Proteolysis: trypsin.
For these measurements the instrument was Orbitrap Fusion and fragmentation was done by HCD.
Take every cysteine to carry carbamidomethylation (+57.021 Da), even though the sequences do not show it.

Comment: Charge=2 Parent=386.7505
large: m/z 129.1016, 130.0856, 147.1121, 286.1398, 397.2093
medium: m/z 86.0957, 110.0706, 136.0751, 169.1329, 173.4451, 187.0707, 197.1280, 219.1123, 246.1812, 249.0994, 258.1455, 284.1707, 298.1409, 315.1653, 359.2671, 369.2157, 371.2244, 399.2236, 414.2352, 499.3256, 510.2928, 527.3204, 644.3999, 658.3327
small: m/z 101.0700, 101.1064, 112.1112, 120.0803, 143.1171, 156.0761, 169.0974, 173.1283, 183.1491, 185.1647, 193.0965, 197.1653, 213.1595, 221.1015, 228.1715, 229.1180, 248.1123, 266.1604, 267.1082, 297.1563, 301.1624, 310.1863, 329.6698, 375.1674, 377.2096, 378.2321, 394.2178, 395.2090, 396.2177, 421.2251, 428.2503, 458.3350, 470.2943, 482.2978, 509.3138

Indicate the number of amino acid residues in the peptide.
Its length is 7 residues.

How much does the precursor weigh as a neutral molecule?
The expression (m/z − 1.00728) × 2 evaluates to 771.486 Da.

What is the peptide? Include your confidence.
KGEVIVK
Estimated probability: 99%

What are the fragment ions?
* 129.10 = y1-H2O
* 286.14 = int. GEV
* 147.11 = y1
* 130.09 = y1-NH3
* 397.21 = b4-NH3
* 86.10 = imm L/I
* 246.18 = y2
* 414.24 = b4
* 399.22 = int. GEVI
* 644.40 = y6
* 499.33 = a5
* 527.32 = b5
* 298.14 = b3-NH3
* 187.07 = int. GE
* 510.29 = b5-NH3
* 315.17 = b3
* 359.27 = y3
* 185.16 = int. VI-CO
* 213.16 = int. VI
* 297.16 = b3-H2O
* 229.12 = int. EV
* 458.34 = y4
* 228.17 = y2-H2O
* 169.10 = b2-NH3
* 101.11 = a1
* 509.31 = b5-H2O

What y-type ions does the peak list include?
y1, y2, y3, y4 and y6.

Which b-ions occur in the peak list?
b3, b4 and b5.

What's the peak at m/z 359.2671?
m/z 359.2671 corresponds to y3, i.e. the last 3 residues (IVK), charge 1+.

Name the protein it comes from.
Efflux transporter, RND family, MFP subunit (HMPREF0397_1743, D5REV8), residues 95 to 101.